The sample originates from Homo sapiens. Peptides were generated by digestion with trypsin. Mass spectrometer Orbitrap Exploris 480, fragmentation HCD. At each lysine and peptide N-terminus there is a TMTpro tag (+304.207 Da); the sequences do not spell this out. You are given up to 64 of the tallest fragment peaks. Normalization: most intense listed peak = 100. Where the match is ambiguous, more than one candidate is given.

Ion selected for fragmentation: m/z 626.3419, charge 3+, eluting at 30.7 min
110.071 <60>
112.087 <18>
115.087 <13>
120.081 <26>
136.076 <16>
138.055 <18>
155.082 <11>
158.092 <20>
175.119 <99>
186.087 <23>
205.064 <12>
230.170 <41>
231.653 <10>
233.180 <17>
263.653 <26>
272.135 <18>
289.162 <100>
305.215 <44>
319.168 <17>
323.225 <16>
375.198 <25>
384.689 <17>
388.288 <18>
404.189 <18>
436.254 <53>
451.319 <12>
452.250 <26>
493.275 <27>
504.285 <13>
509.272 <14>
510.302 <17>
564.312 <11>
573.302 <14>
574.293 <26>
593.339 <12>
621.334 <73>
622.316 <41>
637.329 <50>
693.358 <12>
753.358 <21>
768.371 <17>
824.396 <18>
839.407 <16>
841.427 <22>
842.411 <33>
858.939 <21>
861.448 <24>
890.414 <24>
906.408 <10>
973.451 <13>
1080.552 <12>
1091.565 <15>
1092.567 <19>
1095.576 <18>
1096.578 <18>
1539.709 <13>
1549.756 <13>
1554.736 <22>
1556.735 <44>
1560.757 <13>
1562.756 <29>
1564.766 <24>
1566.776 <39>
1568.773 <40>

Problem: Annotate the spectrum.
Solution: 175.119 y1+ +R, 375.198 y3+ +AE, 436.254 b1+ +M, 564.312 b2+ +Q, 693.358 b3+ +E, 158.092 y1-NH3+, 112.087 imm R-NH3, 120.081 imm F, 305.215 whole tag

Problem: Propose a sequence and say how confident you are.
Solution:
1. MQETFKEAER, 0.99

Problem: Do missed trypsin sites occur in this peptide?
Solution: Missed sites: 1, after K6.